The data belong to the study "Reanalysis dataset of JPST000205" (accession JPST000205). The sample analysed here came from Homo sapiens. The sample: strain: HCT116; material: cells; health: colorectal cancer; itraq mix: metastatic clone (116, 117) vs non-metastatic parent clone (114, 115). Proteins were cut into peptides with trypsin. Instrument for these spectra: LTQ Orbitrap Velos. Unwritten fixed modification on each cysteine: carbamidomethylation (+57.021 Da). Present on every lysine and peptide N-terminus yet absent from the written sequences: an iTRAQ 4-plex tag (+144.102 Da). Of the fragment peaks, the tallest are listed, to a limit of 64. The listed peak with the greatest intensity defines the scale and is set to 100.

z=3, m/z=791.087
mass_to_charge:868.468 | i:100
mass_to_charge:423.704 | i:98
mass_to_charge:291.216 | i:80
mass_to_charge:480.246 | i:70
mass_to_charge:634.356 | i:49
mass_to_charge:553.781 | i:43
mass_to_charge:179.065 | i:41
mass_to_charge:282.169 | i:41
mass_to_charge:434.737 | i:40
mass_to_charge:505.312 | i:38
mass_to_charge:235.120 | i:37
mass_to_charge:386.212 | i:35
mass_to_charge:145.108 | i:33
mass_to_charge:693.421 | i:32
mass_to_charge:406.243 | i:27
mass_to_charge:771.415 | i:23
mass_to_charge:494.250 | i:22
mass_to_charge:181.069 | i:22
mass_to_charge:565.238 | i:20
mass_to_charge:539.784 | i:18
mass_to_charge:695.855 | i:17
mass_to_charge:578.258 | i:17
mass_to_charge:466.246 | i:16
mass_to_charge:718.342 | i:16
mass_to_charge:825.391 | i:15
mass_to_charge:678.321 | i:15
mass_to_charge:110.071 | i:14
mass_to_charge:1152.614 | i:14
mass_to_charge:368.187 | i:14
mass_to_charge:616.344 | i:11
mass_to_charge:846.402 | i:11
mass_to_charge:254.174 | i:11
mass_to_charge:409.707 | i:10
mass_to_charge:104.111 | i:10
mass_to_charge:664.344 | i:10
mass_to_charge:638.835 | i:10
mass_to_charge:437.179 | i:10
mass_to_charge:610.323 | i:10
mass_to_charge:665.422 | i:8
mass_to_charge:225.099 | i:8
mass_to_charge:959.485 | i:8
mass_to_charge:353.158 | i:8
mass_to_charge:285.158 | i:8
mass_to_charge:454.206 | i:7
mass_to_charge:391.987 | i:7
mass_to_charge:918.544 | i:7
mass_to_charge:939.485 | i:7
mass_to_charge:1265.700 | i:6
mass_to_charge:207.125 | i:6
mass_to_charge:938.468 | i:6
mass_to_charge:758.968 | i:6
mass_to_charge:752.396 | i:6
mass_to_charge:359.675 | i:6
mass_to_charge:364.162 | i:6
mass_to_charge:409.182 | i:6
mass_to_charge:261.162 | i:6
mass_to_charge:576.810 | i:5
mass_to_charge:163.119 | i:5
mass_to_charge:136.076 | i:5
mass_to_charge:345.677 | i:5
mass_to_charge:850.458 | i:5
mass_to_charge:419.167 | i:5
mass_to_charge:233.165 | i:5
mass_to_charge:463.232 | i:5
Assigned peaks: 868.468 y6; 423.704 b6++; 291.216 y1; 480.246 b7++; 634.356 y4; 553.781 b8++; 282.169 b1; 434.737 y6++; 505.312 y3; 235.120 int PH; 386.212 y5++; 145.108 whole tag; 406.243 y2; 771.415 y5; 494.250 b3; 565.238 int PDSHQ; 539.784 y8-NH3++; 695.855 b11++; 578.258 int PHEVD; 466.246 int SHQL; 718.342 b5; 678.321 int PDSHQL; 110.071 immonium H; 1152.614 y9; 616.344 y4-H2O; 846.402 b6; 254.174 a1; 638.835 b10++; 437.179 int PDSH; 610.323 b9++; 225.099 int SH; 959.485 b7; 353.158 int SHQ; 285.158 int IGN; 1265.700 y10; 207.125 int PH-CO; 752.396 b12++; 359.675 b5++; 364.162 int PHE; 261.162 int LF; 576.810 y9++; 850.458 y6-H2O; 233.165 int LF-CO; 463.232 int PHEV
Peptide: HPDSHQLFIGNLPHEVDK [99%]
Chemical formula: C101[13C]6H163N29[15N]2O30; Bonds covered: 15 of 17; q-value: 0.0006